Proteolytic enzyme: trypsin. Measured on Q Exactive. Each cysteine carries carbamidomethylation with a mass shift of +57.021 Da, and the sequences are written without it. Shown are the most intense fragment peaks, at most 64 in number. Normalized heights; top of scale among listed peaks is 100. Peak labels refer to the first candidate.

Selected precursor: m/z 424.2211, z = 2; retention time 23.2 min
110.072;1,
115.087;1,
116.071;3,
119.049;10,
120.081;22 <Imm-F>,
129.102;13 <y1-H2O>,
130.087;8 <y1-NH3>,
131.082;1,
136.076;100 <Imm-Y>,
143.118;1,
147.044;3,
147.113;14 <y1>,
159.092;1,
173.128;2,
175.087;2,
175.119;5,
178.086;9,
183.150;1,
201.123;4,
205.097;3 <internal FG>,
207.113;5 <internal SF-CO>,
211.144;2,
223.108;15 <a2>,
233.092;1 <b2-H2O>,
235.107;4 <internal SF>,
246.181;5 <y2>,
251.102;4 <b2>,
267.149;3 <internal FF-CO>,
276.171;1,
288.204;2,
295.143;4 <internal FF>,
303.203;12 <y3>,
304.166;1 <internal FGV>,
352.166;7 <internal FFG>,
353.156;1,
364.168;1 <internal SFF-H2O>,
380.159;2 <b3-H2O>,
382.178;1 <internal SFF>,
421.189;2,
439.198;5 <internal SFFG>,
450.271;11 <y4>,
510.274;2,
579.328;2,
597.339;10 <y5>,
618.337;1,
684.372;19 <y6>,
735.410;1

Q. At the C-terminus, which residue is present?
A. Lysine, K.

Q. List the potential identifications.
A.
1. YSFFGVK (prob. 0.99)

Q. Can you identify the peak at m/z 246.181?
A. For m/z 246.181, the assignment is y2: the last 2 residues (VK), charge 1+.

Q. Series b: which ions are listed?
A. b2.